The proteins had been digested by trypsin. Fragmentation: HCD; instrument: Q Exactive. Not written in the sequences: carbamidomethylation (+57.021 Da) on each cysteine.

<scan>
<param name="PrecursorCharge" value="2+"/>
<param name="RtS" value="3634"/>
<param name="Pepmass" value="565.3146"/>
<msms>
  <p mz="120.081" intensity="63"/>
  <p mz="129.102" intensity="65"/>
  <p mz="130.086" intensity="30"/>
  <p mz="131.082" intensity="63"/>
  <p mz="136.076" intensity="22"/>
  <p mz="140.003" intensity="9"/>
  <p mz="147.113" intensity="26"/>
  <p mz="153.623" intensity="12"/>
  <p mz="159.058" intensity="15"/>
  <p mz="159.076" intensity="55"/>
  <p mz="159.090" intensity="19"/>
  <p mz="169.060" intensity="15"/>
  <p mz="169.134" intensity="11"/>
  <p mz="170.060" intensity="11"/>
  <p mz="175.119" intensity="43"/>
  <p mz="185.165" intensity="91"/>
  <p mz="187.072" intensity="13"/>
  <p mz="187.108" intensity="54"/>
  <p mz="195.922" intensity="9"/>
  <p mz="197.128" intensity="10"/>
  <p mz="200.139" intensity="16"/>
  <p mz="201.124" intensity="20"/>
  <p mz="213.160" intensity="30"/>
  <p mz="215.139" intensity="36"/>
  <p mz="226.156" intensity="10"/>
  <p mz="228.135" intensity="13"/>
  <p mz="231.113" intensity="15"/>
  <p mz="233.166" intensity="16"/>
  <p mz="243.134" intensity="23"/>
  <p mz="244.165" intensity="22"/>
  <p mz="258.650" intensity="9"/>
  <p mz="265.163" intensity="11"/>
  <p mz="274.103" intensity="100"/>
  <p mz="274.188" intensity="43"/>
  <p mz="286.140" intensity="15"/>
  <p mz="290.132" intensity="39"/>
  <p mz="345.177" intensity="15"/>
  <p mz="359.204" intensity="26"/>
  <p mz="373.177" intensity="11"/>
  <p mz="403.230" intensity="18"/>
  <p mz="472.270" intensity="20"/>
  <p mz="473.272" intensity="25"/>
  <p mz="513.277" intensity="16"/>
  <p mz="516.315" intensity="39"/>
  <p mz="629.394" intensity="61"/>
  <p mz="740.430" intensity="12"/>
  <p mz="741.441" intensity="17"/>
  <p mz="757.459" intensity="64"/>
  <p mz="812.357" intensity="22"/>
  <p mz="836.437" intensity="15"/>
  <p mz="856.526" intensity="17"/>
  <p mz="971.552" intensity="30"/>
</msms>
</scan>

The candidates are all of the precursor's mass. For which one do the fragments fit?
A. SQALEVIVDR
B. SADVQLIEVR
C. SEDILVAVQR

Answer: B
Matched ions (b and y): 1 for A, 11 for B and 1 for C.

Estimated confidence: almost certain
Peaks accounted for: a2 (131.08) | b2 (159.08) | y1 (175.12) | b3 (274.10) | y2 (274.19) | internal ADV (286.14) | a4 (345.18) | b4 (373.18) | y3 (403.23) | y4 (516.32) | y5 (629.39) | y6-NH3 (740.43) | y6 (757.46) | y7 (856.53) | y8 (971.55)